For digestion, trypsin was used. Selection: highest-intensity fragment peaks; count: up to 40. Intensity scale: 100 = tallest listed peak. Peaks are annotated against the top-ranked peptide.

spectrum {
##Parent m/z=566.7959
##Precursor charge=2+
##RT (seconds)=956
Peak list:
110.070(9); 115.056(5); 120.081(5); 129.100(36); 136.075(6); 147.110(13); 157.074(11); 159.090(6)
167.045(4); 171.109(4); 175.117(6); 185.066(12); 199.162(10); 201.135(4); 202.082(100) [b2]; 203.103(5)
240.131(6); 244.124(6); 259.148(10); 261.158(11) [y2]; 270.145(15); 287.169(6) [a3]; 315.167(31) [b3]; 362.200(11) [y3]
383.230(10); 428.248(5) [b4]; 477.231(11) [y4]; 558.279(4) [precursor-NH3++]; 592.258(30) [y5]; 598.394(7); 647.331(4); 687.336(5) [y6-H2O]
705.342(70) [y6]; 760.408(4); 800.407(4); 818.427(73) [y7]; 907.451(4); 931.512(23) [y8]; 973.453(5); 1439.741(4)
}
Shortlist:
  SNILIDDTNK | 0.99
Molecular formula: C47H81N13O19 | Theoretical neutral mass: 1131.5772 Da | Precursor mass error: +0.1 ppm | Intensity explained: 64% | Bond coverage: 7 of 9 | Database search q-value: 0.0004 | Measured neutral mass: 1131.577 Da | Order not fixed by the main ion series: S1-N2, N9-K10